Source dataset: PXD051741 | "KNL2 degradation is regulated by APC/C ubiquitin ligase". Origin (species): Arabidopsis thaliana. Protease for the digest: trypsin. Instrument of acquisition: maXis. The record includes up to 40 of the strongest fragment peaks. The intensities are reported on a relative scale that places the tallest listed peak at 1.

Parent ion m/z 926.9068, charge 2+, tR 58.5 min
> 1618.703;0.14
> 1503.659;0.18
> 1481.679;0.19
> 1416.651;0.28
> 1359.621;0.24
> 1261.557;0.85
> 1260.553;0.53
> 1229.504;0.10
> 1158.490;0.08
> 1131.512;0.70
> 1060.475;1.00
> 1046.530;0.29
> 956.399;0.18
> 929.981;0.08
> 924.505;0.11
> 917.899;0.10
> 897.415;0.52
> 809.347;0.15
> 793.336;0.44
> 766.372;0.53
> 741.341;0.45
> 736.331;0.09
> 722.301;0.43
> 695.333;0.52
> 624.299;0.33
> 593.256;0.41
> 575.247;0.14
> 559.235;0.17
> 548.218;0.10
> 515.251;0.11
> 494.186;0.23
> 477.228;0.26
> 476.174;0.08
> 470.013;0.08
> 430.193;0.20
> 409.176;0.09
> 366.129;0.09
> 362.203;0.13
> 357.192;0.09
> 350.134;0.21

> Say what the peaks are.
362.203 [y3]; 477.228 [y4]; 624.299 [y5]; 695.333 [y6]; 766.372 [y7]; 897.415 [y8]; 1060.475 [y9]; 1131.512 [y10]; 1260.553 [y11]; 1359.621 [y12]; 1416.651 [y13]; 1503.659 [y14]; 1618.703 [y15]; 350.134 [b3]; 494.186 [b5]; 593.256 [b6]; 722.301 [b7]; 793.336 [b8]; 956.399 [b9]; 1229.504 [b12]; 476.174 [b5-H2O]; 575.247 [b6-H2O]; 917.899 [p-H2O²⁺]; 366.129 [int. YDS]

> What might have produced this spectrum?
AYDSGVEAYMAAFDQSK
Confidence: 99%

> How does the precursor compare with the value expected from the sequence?
Theoretical m/z = 926.9065, thus error = +0.3 ppm.